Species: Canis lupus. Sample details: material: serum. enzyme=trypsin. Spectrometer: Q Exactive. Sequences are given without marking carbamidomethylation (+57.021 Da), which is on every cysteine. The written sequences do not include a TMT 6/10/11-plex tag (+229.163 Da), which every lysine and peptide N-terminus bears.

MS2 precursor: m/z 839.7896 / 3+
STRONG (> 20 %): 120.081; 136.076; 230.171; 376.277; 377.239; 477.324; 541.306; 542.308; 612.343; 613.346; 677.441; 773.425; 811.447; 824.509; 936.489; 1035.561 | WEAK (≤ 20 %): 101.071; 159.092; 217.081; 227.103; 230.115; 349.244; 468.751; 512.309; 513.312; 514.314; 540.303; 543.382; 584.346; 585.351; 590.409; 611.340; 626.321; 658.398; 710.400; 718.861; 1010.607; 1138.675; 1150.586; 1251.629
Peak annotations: 376.277 (y1 +K), 477.324 (y2 +T), 590.409 (y3 +L), 677.441 (y4 +S), 824.509 (y5 +F), 1010.607 (y7 +SV), 1138.675 (y9 +GA), 658.398 (b4), 773.425 (b5 +D), 936.489 (b6 +Y), 1035.561 (b7 +V), 1150.586 (b8 +N[Deamidated]), 1251.629 (b9 +T), 101.071 (imm. Q), 120.081 (imm. F), 136.076 (imm. Y), 230.171 (intact tag)
Peptide call: SLLDDYVN[Deamidated]TQGASVFSLTK
Match probability: 99%
Theoretical neutral mass: 2516.3416 Da
Mass error: +2.1 ppm
Explained intensity: 43%
Bonds covered: 13 of 18
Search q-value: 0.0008
Neutral mass: 2516.347 Da
Order not fixed by the main ion series: S1-D4, G11-A12, S13-V14